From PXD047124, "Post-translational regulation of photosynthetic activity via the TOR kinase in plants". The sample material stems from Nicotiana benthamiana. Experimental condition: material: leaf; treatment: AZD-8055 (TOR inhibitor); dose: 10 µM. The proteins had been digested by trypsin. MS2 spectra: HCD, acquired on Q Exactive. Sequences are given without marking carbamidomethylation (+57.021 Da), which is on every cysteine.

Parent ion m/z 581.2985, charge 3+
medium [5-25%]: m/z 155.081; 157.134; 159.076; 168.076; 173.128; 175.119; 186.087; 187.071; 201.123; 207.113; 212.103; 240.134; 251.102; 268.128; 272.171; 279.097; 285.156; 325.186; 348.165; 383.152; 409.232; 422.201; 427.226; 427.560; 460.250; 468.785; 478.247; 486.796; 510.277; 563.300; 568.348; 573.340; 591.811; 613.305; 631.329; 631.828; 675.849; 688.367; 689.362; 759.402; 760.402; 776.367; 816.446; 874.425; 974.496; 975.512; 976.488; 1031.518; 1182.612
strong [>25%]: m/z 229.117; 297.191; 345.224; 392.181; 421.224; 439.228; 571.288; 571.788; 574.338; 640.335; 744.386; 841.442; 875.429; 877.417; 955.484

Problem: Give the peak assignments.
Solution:
ion	m/z
y1 +R	175.119
y2 +P	272.171
y3 +H	409.232
y4 +T	510.277
y6 +PH	744.386
y7 +P	841.442
y7^2	421.224
y8 +N	955.484
y8^2	478.247
y10^2 +GI	563.300
y11 +G	1182.612
y11^2	591.811
y12^2 +P	640.335
y13^2 +A	675.849
b2 +ID	229.117
b3 +Y	392.181
y12-H2O^2	631.329
y12-NH3^2	631.828
a2	201.123
internal-PGG	212.103
internal-GIN	285.156
internal-INP	325.186
internal-PGGIN	439.228

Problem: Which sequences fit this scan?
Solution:
#1 IDYAPGGINPPHTHPR	0.99

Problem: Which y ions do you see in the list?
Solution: y1, y2, y3, y4, y6, y7, y8, y10, y11, y12 and y13.